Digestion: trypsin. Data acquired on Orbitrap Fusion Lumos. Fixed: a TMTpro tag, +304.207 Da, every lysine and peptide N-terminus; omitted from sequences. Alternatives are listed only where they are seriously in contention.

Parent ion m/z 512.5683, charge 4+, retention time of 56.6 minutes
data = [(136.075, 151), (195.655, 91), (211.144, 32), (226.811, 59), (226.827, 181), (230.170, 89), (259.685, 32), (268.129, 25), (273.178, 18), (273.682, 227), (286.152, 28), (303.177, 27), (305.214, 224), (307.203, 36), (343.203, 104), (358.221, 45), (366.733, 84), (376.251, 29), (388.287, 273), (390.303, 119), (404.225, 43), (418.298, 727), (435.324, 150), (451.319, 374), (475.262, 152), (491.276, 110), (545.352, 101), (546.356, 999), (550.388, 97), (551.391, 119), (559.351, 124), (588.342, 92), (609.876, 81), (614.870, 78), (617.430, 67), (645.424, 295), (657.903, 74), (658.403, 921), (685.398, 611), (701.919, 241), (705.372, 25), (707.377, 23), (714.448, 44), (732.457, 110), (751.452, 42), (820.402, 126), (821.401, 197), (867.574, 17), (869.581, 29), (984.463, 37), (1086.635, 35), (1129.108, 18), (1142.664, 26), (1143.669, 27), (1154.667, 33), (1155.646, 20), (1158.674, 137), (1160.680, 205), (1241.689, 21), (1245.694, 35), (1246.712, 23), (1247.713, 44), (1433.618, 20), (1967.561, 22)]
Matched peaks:
mz,ion
546.356,b2
658.403,y9^2+
418.298,b1
685.398,y6
645.424,b3
701.919,y10^2+
305.214,intact tag
475.262,y4
559.351,y7^2+
390.303,a1
732.457,b4
343.203,y6^2+
588.342,y5
609.876,y8^2+
617.430,a3
714.448,b4-18
404.225,y3
751.452,y11^2+
211.144,internal-PL
286.152,y2-17
303.177,y2
Peptide: IQVSPTKPLATQR
ID confidence: 99%
Could also be: nothing close
Modified residues: only the fixed ones; Elemental formula: C79[13C]14H161N21[15N]4O25; Calculated mass: 2046.2447 Da; Backbone bonds with an ion: 11 of 12